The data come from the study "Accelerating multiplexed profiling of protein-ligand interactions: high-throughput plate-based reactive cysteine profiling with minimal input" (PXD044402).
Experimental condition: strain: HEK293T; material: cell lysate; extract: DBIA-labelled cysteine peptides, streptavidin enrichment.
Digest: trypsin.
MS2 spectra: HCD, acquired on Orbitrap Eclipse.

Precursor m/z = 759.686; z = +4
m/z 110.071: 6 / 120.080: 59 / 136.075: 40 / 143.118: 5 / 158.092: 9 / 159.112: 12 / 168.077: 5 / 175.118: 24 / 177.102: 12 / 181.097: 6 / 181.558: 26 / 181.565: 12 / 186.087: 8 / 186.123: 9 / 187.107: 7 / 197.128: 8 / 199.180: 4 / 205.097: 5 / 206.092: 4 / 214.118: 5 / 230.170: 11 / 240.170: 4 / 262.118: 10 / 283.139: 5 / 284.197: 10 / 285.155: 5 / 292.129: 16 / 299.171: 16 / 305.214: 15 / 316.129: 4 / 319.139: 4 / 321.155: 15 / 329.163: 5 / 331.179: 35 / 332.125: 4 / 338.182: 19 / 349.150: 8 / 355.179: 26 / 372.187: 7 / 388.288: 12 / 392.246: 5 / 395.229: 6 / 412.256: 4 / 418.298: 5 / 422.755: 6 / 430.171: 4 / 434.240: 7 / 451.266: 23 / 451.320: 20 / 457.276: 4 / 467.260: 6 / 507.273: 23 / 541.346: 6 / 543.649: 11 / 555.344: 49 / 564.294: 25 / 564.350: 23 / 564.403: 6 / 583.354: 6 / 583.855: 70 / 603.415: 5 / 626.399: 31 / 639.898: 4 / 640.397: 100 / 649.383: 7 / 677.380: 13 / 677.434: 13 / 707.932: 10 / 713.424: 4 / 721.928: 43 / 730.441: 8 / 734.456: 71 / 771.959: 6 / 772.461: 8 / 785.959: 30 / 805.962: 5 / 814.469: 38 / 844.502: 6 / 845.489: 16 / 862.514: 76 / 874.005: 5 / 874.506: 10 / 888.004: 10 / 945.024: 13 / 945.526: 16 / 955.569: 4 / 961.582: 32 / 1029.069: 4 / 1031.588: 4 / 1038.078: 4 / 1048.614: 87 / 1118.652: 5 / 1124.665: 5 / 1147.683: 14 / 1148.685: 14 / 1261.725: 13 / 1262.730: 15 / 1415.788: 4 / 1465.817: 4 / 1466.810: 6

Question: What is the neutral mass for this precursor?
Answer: 3034.715 Da, obtained as 4 × (m/z − 1.00728).

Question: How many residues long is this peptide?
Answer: A total of 22 residues.

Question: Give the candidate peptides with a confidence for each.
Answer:
1. (tmtpro)-SDGIK(tmtpro)GLYQGFNVSVQGIIIYR (0.99)

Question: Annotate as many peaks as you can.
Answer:
* 120.08 = F immonium
* 136.08 = Y immonium
* 158.09 = y(1)-NH3
* 159.11 = int VS-CO
* 175.12 = y(1)
* 177.10 = int GF-CO
* 186.09 = int QG
* 186.12 = int NV-CO
* 187.11 = int VS
* 205.10 = int GF
* 214.12 = int NV
* 262.12 = int FN
* 284.20 = int GII
* 285.16 = int VQG
* 292.13 = int YQ
* 299.17 = int QGI
* 305.21 = tag ion
* 319.14 = int GFN
* 321.16 = y(2)-NH3
* 338.18 = y(2)
* 349.15 = int YQG
* 372.19 = int SVQG
* 392.25 = b(1)
* 412.26 = int QGII
* 434.24 = y(3)-NH3
* 451.27 = y(3)
* 507.27 = b(2)
* 555.34 = b(5)++
* 564.29 = b(3)
* 564.35 = y(4)
* 583.86 = b(6)++
* 603.42 = int GIK(tmtpro)
* 640.40 = b(7)++
* 649.38 = a(4)
* 677.38 = b(4)
* 677.43 = y(5)
* 721.93 = b(8)++
* 734.46 = y(6)
* 785.96 = b(9)++
* 805.96 = b(10)-NH3++
* 814.47 = b(10)++
* 845.49 = y(7)-NH3
* 862.51 = y(7)
* 888.00 = b(11)++
* 945.02 = b(12)++
* 945.53 = b(12)++ 13C
* 961.58 = y(8)
* 1029.07 = b(14)-H2O++
* 1031.59 = y(9)-NH3
* 1038.08 = b(14)++
* 1048.61 = y(9)
* 1147.68 = y(10)
* 1148.69 = b(6)-H2O
* 1261.73 = y(11)
* 1262.73 = y(11) 13C
* 1465.82 = y(13)
* 1466.81 = y(13) 13C

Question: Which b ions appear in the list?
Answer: b1, b2, b3, b4, b5, b6, b7, b8, b9, b10, b11, b12 and b14.

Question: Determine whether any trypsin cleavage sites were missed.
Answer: 1 left uncut: after K5.

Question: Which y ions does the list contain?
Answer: y1, y2, y3, y4, y5, y6, y7, y8, y9, y10, y11 and y13.

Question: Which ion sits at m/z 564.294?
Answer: Assignment for m/z 564.294: b(3), i.e. the first 3 residues (SDG), charge 1+.